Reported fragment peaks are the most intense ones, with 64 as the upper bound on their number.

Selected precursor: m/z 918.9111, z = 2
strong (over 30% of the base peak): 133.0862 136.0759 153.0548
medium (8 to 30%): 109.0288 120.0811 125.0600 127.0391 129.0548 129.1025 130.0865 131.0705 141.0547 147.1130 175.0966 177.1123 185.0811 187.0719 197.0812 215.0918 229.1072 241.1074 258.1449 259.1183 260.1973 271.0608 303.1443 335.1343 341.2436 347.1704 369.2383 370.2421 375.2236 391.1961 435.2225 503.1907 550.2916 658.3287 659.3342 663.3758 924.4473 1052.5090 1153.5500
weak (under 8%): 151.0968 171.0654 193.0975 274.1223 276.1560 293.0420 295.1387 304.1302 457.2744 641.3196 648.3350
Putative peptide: EGYNGYTGAFQ(deam)C(cam)LVEK
Chance of being right: 0.98
Precursor error: +2.2 ppm
Cleavages seen: 8 of 15
Order taken from the database: E1-G2, Y3-Y6, G8-A9, F10-Q11, C12-L13
Fragment annotation:
120.08: F immonium
129.10: y1-H2O
130.09: y1-NH3
136.08: Y immonium
147.11: y1
187.07: b2
258.14: y2-H2O
276.16: y2
335.13: internal-GYN
375.22: y3
503.19: b5-H2O
648.34: y5
924.45: y7
1052.51: y9
1153.55: y10

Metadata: Organism(s): Rattus norvegicus. Enzyme used for proteolysis: trypsin.